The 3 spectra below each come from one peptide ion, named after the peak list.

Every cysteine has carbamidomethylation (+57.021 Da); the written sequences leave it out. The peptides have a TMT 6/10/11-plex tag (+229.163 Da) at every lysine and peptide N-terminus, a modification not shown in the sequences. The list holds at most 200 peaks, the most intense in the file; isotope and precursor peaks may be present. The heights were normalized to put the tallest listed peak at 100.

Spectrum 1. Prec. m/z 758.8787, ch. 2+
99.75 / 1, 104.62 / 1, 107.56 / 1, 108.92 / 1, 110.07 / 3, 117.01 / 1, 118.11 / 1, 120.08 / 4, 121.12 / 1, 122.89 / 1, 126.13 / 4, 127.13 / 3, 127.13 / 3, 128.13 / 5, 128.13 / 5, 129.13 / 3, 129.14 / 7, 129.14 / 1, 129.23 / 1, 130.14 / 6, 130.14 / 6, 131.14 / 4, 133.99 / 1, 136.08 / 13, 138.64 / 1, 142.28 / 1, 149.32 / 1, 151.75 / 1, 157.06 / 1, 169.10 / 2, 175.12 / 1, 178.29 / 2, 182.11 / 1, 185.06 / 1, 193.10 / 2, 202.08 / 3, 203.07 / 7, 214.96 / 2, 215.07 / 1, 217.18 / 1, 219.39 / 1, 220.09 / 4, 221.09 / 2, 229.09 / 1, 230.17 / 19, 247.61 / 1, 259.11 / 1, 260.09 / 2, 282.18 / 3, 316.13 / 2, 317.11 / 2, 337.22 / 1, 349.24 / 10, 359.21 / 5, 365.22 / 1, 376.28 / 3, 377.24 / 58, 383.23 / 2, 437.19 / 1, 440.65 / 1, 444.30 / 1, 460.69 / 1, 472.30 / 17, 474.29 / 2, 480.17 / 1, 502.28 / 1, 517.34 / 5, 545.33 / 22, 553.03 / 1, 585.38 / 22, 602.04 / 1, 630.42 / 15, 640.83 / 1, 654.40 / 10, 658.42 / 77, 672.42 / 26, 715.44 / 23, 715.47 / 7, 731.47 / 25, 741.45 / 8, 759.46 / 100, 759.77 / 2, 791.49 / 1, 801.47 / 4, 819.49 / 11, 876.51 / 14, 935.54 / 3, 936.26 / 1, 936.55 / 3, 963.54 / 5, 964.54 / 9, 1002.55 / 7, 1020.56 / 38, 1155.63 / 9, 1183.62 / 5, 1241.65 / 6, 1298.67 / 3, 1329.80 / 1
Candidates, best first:
1. EIISFGSGYGGNS - 99%
What each peak is: 120.08 [imm(F)], 126.13 [reporter], 127.13 [reporter], 127.13 [reporter], 128.13 [reporter], 128.13 [reporter], 129.13 [reporter], 129.14 [reporter], 129.14 [reporter], 130.14 [reporter], 130.14 [reporter], 131.14 [reporter], 136.08 [imm(Y)], 202.08 [y2-18], 203.07 [y2-17], 220.09 [y2], 229.09 [internal GGN], 230.17 [tag ion], 259.11 [y3-18], 260.09 [y3-17], 316.13 [y4-18], 317.11 [y4-17], 359.21 [b1], 444.30 [a2], 472.30 [b2], 480.17 [y5-17], 585.38 [b3], 654.40 [b4-18], 672.42 [b4], 791.49 [a5], 801.47 [b5-18], 819.49 [b5], 876.51 [b6], 935.54 [a7], 936.55 [a7+i], 963.54 [b7], 1002.55 [b8-18], 1020.56 [b8], 1155.63 [a9], 1183.62 [b9]

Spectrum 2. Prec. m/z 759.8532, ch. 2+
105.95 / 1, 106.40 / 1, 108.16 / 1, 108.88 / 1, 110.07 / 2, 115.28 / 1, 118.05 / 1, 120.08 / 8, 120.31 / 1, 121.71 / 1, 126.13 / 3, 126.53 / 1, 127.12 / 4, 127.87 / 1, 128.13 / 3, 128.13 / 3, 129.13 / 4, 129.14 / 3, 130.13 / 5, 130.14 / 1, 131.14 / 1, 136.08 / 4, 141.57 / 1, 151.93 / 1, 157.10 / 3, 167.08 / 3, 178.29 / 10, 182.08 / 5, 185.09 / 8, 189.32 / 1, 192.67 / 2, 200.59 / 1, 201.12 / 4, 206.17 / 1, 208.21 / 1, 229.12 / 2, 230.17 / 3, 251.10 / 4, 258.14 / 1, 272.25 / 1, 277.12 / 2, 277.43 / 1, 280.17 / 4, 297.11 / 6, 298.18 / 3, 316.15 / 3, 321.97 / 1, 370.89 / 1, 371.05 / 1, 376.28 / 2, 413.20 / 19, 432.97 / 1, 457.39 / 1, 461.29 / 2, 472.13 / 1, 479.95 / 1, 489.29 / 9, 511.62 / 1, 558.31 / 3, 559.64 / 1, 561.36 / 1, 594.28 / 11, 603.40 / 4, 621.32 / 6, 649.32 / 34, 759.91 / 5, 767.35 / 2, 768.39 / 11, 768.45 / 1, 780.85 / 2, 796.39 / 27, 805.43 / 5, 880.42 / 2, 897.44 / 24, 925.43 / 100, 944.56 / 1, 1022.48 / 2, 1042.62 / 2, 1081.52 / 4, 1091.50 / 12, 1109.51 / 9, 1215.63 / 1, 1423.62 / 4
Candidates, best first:
1. TSACFEPSLDY - 99%
What each peak is: 120.08 [imm(F)], 126.13 [reporter], 127.12 [reporter], 128.13 [reporter], 128.13 [reporter], 129.13 [reporter], 129.14 [reporter], 130.13 [reporter], 130.14 [reporter], 131.14 [reporter], 136.08 [imm(Y)], 157.10 [internal PS-28], 167.08 [internal PS-18], 182.08 [y1], 185.09 [internal PS], 201.12 [internal SL], 229.12 [internal LD], 230.17 [tag ion], 277.12 [internal FE], 280.17 [internal PSL-18], 297.11 [y2], 298.18 [internal PSL], 316.15 [internal SLD], 413.20 [internal PSLD], 461.29 [a3], 489.29 [b3], 594.28 [y5], 621.32 [a4], 649.32 [b4], 768.39 [a5], 796.39 [b5], 897.44 [a6], 925.43 [b6], 1022.48 [b7], 1081.52 [a8], 1091.50 [b8-18], 1109.51 [b8]

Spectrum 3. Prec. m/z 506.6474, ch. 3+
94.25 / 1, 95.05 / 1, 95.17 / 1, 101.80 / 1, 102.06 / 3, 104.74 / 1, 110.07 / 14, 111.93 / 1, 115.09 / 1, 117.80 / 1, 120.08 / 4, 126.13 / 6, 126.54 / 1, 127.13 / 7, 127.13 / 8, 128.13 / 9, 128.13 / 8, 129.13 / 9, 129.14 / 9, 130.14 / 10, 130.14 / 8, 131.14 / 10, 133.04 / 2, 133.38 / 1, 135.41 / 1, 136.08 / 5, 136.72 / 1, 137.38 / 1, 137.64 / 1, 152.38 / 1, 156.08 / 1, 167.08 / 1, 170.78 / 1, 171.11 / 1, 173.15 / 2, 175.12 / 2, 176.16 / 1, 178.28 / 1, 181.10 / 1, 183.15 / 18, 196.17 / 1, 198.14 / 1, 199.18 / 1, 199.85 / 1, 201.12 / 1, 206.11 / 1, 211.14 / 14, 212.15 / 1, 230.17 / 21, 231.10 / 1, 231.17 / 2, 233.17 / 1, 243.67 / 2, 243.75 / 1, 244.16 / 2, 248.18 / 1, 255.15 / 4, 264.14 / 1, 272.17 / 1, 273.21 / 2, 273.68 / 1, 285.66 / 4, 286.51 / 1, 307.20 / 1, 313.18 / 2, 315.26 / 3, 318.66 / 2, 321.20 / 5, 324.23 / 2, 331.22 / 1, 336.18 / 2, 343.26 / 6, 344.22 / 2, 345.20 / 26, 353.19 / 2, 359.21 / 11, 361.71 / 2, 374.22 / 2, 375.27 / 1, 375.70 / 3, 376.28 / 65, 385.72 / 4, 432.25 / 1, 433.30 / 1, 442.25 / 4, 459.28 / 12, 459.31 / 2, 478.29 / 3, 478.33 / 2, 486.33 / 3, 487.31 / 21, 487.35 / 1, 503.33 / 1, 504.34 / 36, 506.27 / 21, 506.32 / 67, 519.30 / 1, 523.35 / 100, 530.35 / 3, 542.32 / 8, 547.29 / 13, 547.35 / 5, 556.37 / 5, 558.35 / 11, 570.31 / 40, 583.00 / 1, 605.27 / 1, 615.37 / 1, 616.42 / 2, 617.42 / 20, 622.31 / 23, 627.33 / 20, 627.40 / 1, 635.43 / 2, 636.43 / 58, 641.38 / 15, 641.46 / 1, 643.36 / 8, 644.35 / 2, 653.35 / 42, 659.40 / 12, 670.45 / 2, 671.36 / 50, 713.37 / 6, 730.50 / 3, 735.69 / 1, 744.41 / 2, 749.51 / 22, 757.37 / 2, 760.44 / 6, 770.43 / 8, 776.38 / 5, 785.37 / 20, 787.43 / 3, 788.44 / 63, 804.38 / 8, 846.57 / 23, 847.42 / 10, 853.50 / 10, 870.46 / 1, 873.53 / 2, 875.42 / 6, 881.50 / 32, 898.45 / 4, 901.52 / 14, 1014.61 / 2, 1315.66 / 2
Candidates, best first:
1. DPQTPLIFK isolated at M+1 - 90%
What each peak is: 120.08 [imm(F)], 126.13 [reporter], 127.13 [reporter], 127.13 [reporter], 128.13 [reporter], 128.13 [reporter], 129.13 [reporter], 129.14 [reporter], 130.14 [reporter], 130.14 [reporter], 131.14 [reporter], 183.15 [internal PL-28], 211.14 [internal PL], 212.15 [internal PL+i], 230.17 [tag ion], 231.17 [tag ion+i], 324.23 [internal PLI], 345.20 [b1], 376.28 [y1], 442.25 [b2], 523.35 [y2], 542.32 [a3], 570.31 [b3], 636.43 [y3], 643.36 [a4], 653.35 [b4-18], 671.36 [b4], 749.51 [y4], 846.57 [y5], 853.50 [a6], 881.50 [b6]

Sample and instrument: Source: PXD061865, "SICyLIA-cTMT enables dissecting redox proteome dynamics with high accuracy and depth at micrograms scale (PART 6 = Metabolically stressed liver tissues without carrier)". Material from Mus musculus was analysed. This study develops SICyLIA-TMT, which labels reduced and reversibly oxidized cysteines with light and heavy iodoacetamide and multiplexes samples with TMT, to quantify cysteine oxidation and protein levels together. This part measures liver tissue from leptin-deficient obese ob/ob mice and lean wild-type mice without a carrier channel, with all samples mixed in one TMT set. Liver lysed in SDS buffer with light IAA; reversible oxidations reduced with DTT and alkylated with heavy IAA; TCA precipitation, Lys-C/trypsin digestion, TMT labelling, high-pH reverse-phase fractionation, nano-LC-MS/MS on Orbitrap Fusion Lumos; MaxQuant. Sample conditions: strain: C57BL/6J background; material: liver; tmt channels: wild type and ob/ob mouse livers. Proteolysis: trypsin. The mass spectrometer was Orbitrap Fusion Lumos. Fragment peaks have been charge-reduced to 1+ wherever their charge could be determined.